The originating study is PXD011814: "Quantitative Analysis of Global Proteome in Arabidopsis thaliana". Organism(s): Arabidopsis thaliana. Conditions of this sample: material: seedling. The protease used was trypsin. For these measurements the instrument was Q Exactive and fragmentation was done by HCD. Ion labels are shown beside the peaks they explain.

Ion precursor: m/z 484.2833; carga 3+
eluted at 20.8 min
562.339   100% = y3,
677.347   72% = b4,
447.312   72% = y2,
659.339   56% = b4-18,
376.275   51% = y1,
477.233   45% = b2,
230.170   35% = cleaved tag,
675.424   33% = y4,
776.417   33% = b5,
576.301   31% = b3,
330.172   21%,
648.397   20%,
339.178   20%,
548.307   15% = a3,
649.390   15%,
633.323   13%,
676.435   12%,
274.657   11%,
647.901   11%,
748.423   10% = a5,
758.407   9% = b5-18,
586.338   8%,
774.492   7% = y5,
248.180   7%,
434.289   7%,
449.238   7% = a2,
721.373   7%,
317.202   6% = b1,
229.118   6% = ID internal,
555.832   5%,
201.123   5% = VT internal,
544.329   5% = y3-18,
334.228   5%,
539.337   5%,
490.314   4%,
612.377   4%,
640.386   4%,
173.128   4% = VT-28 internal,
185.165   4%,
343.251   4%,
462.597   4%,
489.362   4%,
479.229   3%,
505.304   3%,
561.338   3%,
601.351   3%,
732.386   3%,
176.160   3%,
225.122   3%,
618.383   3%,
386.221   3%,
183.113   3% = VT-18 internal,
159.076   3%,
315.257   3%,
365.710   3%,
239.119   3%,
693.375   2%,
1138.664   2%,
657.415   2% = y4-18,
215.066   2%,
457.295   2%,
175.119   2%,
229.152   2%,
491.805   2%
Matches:
1. (tmt)-SC(cam)VTVIDAK(tmt) - very strong
PTMs: a TMT 6/10/11-plex tag on the N-terminus, carbamidomethylation on C2 and a TMT 6/10/11-plex tag on K9 | Formula: C57[13C]8H113N13[15N]2O19S | Cleavages seen: 8 of 8